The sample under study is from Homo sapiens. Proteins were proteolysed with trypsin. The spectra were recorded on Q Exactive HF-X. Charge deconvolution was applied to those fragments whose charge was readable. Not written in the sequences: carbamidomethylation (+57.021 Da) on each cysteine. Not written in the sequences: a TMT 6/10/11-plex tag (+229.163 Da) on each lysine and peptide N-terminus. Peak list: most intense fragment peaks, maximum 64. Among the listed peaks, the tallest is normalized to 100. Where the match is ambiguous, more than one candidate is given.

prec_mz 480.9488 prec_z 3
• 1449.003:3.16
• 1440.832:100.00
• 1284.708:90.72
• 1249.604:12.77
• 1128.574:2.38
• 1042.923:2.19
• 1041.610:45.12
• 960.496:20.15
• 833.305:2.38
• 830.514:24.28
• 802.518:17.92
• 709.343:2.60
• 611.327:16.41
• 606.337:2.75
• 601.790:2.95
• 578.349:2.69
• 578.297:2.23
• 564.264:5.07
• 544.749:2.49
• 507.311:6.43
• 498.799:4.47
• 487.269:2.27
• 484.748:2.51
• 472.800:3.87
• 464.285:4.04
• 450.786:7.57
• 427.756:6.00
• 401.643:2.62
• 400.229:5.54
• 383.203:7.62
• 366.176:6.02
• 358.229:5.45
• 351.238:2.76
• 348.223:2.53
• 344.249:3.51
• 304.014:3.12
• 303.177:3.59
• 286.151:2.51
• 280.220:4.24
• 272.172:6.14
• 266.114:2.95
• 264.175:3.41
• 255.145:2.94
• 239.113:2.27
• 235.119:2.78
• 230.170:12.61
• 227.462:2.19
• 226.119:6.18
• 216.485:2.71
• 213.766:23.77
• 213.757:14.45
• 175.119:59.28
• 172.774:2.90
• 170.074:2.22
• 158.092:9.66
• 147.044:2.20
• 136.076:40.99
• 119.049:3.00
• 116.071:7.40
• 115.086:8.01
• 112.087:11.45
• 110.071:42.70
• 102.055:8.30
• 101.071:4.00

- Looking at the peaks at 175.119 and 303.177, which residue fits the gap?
  The gap amounts to 128.058; the matching residue is glutamine (Q) at residue mass 128.059.

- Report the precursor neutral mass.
  Evaluating 3 × (m/z − 1.00728) gives 1439.825 Da.

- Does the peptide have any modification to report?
  No, none to report.

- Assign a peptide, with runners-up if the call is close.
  {"KNEPNPQR": "confident"}

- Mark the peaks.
  175.12	y1
303.18	y2
400.23	y3
611.33	y5
351.24	b2(2+)
830.51	b3
464.29	b4(2+)
1041.61	b5
158.09	y1-17
286.15	y2-17
383.20	y3-17
802.52	a3
1440.83	parent
101.07	imm Q
102.06	imm E
112.09	imm R-17
230.17	tag ion